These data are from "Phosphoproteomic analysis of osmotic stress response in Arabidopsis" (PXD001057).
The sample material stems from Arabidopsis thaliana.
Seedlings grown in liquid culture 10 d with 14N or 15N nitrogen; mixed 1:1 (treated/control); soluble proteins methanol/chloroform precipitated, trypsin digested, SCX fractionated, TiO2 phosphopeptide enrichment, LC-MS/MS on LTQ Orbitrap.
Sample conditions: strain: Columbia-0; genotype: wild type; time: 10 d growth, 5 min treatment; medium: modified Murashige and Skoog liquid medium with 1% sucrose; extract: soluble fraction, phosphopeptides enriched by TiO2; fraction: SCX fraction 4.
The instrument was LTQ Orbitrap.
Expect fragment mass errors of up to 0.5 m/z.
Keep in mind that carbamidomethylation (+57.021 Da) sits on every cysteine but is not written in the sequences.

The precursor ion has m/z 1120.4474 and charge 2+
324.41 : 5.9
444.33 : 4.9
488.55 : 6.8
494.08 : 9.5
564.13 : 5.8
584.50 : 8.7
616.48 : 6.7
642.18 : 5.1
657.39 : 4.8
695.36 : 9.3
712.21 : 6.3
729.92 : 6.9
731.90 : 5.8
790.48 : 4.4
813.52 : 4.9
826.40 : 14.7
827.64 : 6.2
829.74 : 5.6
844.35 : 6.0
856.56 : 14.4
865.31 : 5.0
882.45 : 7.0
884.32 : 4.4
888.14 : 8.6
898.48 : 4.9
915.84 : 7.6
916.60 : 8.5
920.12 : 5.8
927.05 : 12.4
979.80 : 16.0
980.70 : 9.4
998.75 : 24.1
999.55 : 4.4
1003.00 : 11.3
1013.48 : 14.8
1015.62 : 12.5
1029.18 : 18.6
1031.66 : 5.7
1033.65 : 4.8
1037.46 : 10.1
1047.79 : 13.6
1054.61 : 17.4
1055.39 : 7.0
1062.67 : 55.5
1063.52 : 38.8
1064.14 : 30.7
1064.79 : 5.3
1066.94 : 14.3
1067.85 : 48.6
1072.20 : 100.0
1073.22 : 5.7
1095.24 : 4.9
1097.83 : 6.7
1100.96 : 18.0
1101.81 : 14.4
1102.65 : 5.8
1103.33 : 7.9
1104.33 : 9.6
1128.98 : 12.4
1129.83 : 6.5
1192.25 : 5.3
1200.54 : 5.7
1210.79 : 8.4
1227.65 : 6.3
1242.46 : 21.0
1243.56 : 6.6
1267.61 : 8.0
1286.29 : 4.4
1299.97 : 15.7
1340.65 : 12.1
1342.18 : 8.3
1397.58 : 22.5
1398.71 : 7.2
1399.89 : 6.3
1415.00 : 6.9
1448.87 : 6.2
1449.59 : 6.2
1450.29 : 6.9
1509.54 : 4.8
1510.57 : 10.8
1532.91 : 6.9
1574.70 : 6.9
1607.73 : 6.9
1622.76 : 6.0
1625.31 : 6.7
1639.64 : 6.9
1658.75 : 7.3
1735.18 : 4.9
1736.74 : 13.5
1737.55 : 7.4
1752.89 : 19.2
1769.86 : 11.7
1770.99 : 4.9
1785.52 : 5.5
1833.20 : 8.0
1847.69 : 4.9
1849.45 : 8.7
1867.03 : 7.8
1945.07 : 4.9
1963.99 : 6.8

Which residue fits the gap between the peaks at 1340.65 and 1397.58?
It works out to 56.93, which fits glycine (G) (residue mass 57.02).

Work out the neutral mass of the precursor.
Using (m/z − 1.00728) × 2, the mass is 2238.880 Da.

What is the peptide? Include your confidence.
IAGDEENNGPDDS(ph)DDELNIK
Probability: 0.99

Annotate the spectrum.
616.48  y5
712.21  b7-NH3
813.52  y14^2+
826.40  b8-NH3
882.45  b9-H2O
1013.48  y8
1064.14  y19^2+
1227.65  b12
1242.46  y11-H3PO4
1340.65  y11
1397.58  y12
1398.71  y12 isotope
1509.54  b14
1736.74  y15-H2O or b16-NH3